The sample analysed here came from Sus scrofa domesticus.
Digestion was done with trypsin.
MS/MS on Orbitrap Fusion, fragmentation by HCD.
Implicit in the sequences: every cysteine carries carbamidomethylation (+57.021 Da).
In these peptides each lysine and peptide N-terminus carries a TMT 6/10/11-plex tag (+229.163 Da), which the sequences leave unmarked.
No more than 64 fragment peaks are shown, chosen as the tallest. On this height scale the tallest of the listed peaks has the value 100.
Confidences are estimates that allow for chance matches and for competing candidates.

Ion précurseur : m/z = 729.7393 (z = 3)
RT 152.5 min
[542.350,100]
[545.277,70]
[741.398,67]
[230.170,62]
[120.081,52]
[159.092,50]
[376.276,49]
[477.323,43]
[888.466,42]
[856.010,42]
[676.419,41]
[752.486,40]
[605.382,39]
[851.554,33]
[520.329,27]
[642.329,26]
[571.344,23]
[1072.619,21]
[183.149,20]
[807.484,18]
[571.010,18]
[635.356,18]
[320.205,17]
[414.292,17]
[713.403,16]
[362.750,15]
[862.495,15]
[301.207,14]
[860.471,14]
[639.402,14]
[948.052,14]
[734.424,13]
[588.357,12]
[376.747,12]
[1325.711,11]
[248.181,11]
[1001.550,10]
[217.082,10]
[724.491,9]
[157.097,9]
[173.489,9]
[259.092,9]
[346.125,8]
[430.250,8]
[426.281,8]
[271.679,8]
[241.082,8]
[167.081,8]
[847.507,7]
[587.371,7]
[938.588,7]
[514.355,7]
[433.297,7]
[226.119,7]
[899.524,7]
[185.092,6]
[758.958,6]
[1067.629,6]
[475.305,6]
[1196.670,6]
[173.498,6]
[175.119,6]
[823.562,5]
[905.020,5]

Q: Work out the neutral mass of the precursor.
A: Using (m/z − 1.00728) × 3, the mass is 2186.196 Da.

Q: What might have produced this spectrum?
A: ALQPIVSEEEWAQTK, almost certain, 99%

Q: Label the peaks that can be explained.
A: 542.350 b3; 230.170 tag ion; 159.092 immonium W; 376.276 y1; 477.323 y2; 676.419 y4; 752.486 b5; 605.382 y3; 851.554 b6; 414.292 b2; 862.495 y5; 301.207 b1; 639.402 b4; 588.357 y3-17; 1325.711 b10; 724.491 a5; 346.125 internal-SEE; 587.371 y3-18; 938.588 b7; 514.355 a3; 1067.629 b8; 1196.670 b9; 823.562 a6